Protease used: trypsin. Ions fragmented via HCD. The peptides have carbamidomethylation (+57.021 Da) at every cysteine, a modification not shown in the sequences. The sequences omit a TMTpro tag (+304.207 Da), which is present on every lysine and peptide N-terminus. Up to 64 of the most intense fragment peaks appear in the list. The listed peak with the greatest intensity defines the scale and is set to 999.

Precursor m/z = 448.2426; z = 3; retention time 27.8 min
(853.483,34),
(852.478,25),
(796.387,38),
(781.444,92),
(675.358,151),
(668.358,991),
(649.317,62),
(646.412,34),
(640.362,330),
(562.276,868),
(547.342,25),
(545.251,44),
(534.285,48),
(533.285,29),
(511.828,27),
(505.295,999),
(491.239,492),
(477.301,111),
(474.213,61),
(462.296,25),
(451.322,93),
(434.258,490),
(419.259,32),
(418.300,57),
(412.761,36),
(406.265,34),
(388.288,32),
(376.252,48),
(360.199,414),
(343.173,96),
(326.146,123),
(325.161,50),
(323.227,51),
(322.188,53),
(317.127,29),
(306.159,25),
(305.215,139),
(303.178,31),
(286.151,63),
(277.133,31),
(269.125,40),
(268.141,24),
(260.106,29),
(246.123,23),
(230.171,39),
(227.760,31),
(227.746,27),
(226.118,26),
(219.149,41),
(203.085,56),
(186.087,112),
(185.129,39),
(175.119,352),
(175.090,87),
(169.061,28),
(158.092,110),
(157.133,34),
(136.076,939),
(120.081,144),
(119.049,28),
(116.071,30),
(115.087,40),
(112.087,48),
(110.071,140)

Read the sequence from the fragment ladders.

The uncharged mass of the precursor at m/z 448.2426 (3+) is 1341.706 Da.

Reading from the C-terminal end, the y series starts at water plus a proton (19.018):
y1 175.119: +156.101 = R
y2 303.178: +128.059 = Q
y3 360.199: +57.021 = G
y4 491.239: +131.040 = M
y5 562.276: +71.037 = A
y6 675.358: +113.082 = L/I
Subtract the last y ion from the whole peptide (MH+): 667.36 = residues left unassigned

b ions, from the N-terminus, starting at a proton (1.007):
b1 434.258: +433.251 = E with the terminal +304.21
b2 505.295: +71.037 = A
b3 668.358: +163.063 = Y
b4 781.444: +113.086 = L/I
b5 852.478: +71.034 = A

The peptide matched here is EAYIAMGQR; its mass is calculated as 1341.704 Da. The masses do not tell L from I, so that choice is not read from the ladders.

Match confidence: very strong
Peak assignments: 175.12 = y1, 303.18 = y2, 360.20 = y3, 491.24 = y4, 246.12 = y4++, 562.28 = y5, 675.36 = y6, 434.26 = b1, 505.30 = b2, 668.36 = b3, 781.44 = b4, 852.48 = b5, 158.09 = y1-NH3, 286.15 = y2-NH3, 343.17 = y3-NH3, 474.21 = y4-NH3, 545.25 = y5-NH3, 406.27 = a1, 477.30 = a2, 640.36 = a3, 157.13 = int(IA-CO), 175.09 = int(AM-CO), 185.13 = int(IA), 186.09 = int(GQ), 203.09 = int(AM), 260.11 = int(AMG), 317.13 = int(MGQ), 112.09 = immonium R-NH3, 136.08 = immonium Y, 305.22 = intact tag